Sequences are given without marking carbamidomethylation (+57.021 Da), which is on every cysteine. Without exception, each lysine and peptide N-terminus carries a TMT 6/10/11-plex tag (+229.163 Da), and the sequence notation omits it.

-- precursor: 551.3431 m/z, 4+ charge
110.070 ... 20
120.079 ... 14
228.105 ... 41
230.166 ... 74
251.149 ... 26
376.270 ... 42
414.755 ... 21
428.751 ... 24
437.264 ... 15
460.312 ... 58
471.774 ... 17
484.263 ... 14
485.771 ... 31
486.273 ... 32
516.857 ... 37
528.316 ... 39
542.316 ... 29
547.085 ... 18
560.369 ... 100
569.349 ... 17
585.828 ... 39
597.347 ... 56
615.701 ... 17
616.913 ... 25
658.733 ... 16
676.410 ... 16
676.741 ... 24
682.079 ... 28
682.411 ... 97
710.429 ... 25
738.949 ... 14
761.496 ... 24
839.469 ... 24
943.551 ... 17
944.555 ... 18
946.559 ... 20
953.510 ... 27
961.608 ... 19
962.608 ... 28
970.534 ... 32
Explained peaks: 230.166 is intact tag, 251.149 is b2^2+, 376.270 is y1, 428.751 is b5^2+, 460.312 is y4^2+, 484.263 is b2-NH3, 485.771 is b6^2+, 486.273 is b6^2+ 13C, 516.857 is y5^2+, 542.316 is b7^2+, 547.085 is precursor-NH3^4+, 560.369 is y6^2+, 585.828 is b8^2+, 597.347 is b3-NH3, 616.913 is y7^2+, 710.429 is b4-NH3, 839.469 is b5-NH3, 953.510 is b6-NH3, 970.534 is b6
Potential peptides: {"DRILENISLSVKK": "99%"}
Modifications: only the fixed ones
Mass error: -12.8 ppm
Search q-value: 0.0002
Protein match: Pleckstrin homology domain-containing family M member 2 (Plekhm2, Q80TQ5)
Protein positions: 8-20
Residues whose order the peaks leave open: D1-R2, I3-E5, S10-K12

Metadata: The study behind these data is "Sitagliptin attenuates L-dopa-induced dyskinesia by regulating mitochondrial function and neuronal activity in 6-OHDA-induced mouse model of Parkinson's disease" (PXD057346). The specimen is from Mus musculus. The proteins had been digested by trypsin. These are HCD spectra acquired on Orbitrap Exploris 240.